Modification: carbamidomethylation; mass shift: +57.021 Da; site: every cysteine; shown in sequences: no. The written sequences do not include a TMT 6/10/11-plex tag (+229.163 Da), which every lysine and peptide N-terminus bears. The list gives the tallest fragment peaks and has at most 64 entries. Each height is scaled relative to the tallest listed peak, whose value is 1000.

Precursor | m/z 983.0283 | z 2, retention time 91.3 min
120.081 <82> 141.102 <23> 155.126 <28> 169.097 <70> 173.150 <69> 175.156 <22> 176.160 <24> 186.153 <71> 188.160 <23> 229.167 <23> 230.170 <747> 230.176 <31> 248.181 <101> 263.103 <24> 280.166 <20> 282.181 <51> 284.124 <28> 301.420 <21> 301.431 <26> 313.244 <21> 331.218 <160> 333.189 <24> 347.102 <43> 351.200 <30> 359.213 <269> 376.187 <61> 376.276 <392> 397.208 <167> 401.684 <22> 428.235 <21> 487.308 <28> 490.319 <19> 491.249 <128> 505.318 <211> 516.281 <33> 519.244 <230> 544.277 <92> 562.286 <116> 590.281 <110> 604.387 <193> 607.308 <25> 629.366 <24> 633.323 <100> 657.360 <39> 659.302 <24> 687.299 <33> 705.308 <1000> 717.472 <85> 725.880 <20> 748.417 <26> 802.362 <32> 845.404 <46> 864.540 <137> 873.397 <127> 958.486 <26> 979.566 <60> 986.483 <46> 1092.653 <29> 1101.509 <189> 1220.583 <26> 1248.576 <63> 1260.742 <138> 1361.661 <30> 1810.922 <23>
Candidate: ECADPALDFLVEK
Chance of being right: 99%
Other possibilities: none found
Modifications: only the fixed ones
Molecular formula: C82[13C]8H143N17[15N]2O27S
Bond coverage: 12 of 12
Protein: Acid-sensing ion channel 1 (Asic1, Q6NXK8)
Observed mass: 1964.042 Da
Residues whose order the peaks leave open: none
Fragment matches: imm. F = 120.081, internal PA-28 = 141.102, internal PA = 169.097, intact tag = 230.170, internal DF = 263.103, internal PAL = 282.181, internal ADP = 284.124, a(1) = 331.218, internal CAD = 347.102, b(1) = 359.213, internal LDF = 376.187, y(1) = 376.276, internal DPAL = 397.208, y(2)-18 = 487.308, a(2) = 491.249, y(2) = 505.318, b(2) = 519.244, internal PALDF = 544.277, a(3) = 562.286, b(3) = 590.281, y(3) = 604.387, internal PALDFL = 657.360, b(4)-18 = 687.299, b(4) = 705.308, y(4) = 717.472, b(5) = 802.362, a(6) = 845.404, y(5) = 864.540, b(6) = 873.397, a(7) = 958.486, y(6) = 979.566, b(7) = 986.483, y(7) = 1092.653, b(8) = 1101.509, a(9) = 1220.583, b(9) = 1248.576, y(9) = 1260.742, b(10) = 1361.661

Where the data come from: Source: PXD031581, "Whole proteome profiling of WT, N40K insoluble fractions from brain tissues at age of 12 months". Sample source (organism): Mus musculus. The proteins were cleaved with trypsin. The fragmentation method was HCD, and the measurements were made on Q Exactive HF.